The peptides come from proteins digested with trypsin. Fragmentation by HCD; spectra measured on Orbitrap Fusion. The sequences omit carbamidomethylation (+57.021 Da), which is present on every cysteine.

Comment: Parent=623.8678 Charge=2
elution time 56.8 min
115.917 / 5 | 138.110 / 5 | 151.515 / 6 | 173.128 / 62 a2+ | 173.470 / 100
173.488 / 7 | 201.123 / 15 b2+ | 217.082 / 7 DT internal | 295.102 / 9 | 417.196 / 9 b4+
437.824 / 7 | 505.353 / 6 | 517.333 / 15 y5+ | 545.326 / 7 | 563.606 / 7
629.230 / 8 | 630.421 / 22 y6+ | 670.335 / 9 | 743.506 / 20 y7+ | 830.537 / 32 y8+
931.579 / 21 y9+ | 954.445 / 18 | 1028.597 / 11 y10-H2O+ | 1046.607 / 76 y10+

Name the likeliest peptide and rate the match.
SIDTSILSAIVK
How sure: 0.99

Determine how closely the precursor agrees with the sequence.
The m/z calculates to 623.8663, so the error is +2.4 ppm.